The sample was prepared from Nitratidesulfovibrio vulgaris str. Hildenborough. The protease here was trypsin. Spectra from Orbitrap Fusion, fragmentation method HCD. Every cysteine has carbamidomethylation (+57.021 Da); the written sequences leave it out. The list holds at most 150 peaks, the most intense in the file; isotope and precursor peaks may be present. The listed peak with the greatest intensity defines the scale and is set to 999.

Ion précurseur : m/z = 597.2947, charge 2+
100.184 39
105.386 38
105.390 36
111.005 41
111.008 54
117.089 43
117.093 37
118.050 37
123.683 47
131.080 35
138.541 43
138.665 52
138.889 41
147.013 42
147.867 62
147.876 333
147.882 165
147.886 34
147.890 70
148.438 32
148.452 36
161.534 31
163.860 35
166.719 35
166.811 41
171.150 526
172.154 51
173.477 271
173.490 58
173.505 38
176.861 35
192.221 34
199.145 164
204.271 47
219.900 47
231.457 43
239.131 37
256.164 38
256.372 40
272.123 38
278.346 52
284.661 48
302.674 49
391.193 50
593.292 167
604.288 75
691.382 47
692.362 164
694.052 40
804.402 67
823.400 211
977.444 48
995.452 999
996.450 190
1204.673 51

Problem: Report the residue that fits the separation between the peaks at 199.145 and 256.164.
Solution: A gap of 57.019 fits glycine (G), residue mass 57.021.

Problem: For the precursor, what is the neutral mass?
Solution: 1192.575 Da, obtained as 2 × (m/z − 1.00728).

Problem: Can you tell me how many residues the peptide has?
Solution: 11 amino acid residues.

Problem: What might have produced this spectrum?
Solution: VVGDMVTTSER
Confidence in the match: very strong, 99%

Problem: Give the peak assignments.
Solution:
171.150,a(2)
172.154,a(2) isotope
199.145,b(2)
256.164,b(3)
272.123,int. VGD
391.193,y(3)
593.292,y(5)
692.362,y(6)
823.400,y(7)
977.444,y(9)-H2O
995.452,y(9)
996.450,y(9) isotope

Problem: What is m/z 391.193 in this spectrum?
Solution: For m/z 391.193, the assignment is y(3): the last 3 residues (SER), charge 1+.

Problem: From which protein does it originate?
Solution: Methyl-accepting chemotaxis protein (DVU_1962, Q72AN0), residues 45 to 55.

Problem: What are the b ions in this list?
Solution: b2 and b3.

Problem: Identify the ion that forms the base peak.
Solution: The m/z 995.452 peak is y(9), meaning the last 9 residues (GDMVTTSER), charge 1+.